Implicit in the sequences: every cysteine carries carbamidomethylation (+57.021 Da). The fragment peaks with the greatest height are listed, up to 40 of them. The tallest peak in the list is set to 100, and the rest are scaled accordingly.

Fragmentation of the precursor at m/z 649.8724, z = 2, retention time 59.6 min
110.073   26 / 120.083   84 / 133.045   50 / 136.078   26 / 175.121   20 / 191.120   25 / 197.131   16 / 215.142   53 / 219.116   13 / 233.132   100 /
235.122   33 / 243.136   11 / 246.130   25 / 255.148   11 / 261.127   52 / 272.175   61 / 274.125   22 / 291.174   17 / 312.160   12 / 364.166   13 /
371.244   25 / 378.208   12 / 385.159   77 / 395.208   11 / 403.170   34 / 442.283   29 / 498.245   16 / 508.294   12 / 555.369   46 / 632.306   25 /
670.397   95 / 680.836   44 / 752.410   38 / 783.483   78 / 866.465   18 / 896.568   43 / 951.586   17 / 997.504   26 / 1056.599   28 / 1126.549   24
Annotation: 175.121 -> y1 | 272.175 -> y2 | 371.244 -> y3 | 442.283 -> y4 | 555.369 -> y5 | 670.397 -> y6 | 783.483 -> y7 | 896.568 -> y8 | 1056.599 -> y9 | 243.136 -> b2 | 403.170 -> b3 | 255.148 -> y2-NH3 | 385.159 -> b3-H2O | 498.245 -> b4-H2O | 215.142 -> a2 | 197.131 -> internal-VP | 246.130 -> internal-LC-CO | 274.125 -> internal-LC | 133.045 -> C(cam) immonium
Peptide call: ELCLIDLAVPR [very strong, 99%]
Molecular formula: C57H99N15O17S
Share of listed intensity explained: 54%
Backbone bonds with an ion: 9 of 10
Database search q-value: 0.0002
From protein: Glutamyl-tRNA reductase (hemA, A0AAW9JNL3)
Species: Carnobacterium maltaromaticum
Observed mass: 1297.730 Da

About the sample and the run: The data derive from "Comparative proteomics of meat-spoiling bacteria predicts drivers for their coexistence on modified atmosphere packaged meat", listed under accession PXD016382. Conditions of this sample: material: bacterial cells; medium: meat simulation medium; time: exponential growth phase. Digestion: trypsin. Mass spectrometer Q Exactive HF-X, fragmentation HCD.